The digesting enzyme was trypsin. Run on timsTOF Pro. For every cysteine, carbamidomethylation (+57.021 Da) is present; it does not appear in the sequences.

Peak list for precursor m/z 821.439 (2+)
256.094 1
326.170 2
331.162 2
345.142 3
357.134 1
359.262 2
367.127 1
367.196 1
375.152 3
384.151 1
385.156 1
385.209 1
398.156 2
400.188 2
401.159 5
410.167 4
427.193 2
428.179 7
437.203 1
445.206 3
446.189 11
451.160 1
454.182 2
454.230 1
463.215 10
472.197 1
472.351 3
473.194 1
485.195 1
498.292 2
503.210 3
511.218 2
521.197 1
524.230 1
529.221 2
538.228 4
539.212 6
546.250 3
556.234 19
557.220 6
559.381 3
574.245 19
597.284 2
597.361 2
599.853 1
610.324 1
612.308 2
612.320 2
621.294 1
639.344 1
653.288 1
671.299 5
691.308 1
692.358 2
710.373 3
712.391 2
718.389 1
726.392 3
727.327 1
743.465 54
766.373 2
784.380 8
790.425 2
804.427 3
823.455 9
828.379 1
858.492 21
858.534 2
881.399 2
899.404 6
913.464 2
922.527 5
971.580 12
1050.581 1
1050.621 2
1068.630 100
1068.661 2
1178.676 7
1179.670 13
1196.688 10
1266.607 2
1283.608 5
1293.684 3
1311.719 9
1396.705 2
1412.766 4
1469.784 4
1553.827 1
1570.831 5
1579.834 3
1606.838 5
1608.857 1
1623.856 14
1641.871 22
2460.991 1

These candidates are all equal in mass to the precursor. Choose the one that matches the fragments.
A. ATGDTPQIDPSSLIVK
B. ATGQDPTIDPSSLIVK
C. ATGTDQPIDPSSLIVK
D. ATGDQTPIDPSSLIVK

The peptide is ATGTDQPIDPSSLIVK (C). Matched ions (b and y): 17 for A, 15 for B, 20 for C and 18 for D.

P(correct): 99%
Labelled peaks: 326.170 -> PID internal | 331.162 -> b_4+ | 345.142 -> TDQ internal | 359.262 -> y_3+ | 375.152 -> TGTD internal | 385.209 -> PSSL internal | 428.179 -> b_5-H2O+ | 446.189 -> b_5+ | 454.230 -> DQPI internal | 472.351 -> y_4+ | 498.292 -> PSSLI internal | 546.250 -> a_6+ | 556.234 -> b_6-H2O+ | 557.220 -> b_6-NH3+ | 559.381 -> y_5+ | 574.245 -> b_6+ | 597.284 -> PIDPSS internal | 597.361 -> PSSLIV internal | 653.288 -> b_7-H2O+ | 671.299 -> b_7+ | 726.392 -> y_14-H2O++ | 743.465 -> y_7+ | 766.373 -> b_8-H2O+ | 784.380 -> b_8+ | 858.492 -> y_8+ | 881.399 -> b_9-H2O+ | 899.404 -> b_9+ | 971.580 -> y_9+ | 1050.621 -> y_10-H2O+ | 1068.630 -> y_10+ | 1178.676 -> y_11-H2O+ | 1179.670 -> y_11-NH3+ | 1196.688 -> y_11+ | 1283.608 -> b_13+ | 1311.719 -> y_12+ | 1396.705 -> b_14+ | 1412.766 -> y_13+ | 1469.784 -> y_14+ | 1570.831 -> y_15+ | 1641.871 -> precursor+